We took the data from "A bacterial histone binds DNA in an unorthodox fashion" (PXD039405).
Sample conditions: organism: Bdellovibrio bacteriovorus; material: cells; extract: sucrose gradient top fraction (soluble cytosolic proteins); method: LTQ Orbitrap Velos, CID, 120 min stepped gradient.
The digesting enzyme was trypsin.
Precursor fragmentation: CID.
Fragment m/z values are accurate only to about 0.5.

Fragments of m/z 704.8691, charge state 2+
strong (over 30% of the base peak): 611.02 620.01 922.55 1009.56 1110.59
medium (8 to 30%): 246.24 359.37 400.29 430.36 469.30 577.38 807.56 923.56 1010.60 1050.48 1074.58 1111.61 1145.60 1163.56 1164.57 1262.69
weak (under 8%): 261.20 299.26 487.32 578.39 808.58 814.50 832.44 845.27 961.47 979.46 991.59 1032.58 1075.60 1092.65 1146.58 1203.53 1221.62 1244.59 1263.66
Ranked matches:
* GLQTSDETFAIVK | high, 99%
Mods: none | Chemical formula: C62H101N15O22 | Calculated monoisotopic mass: 1407.7246 Da | Explained intensity: 95% | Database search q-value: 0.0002 | Neutral mass: 1407.724 Da | Residues the ladder does not order: G1-L2, E7-T8
What each peak is: 611.02 (y11-H2O++), 620.01 (y11++), 1110.59 (y10), 922.55 (y8), 1009.56 (y9), 1163.56 (b11), 1111.61 (y10 isotope), 807.56 (y7), 577.38 (y5), 923.56 (y8 isotope), 246.24 (y2), 430.36 (y4), 1010.60 (y9 isotope), 1262.69 (b12), 359.37 (y3), 469.30 (b5-H2O), 1145.60 (b11-H2O), 1164.57 (b11 isotope), 1050.48 (b10), 400.29 (b4), 299.26 (b3), 1263.66 (b12 isotope), 808.58 (y7 isotope), 487.32 (b5), 1092.65 (y10-H2O), 1032.58 (b10-H2O), 1244.59 (b12-H2O), 979.46 (b9), 832.44 (b8), 578.39 (y5 isotope), 991.59 (y9-H2O), 814.50 (b8-H2O), 1221.62 (y11-NH3), 961.47 (b9-H2O)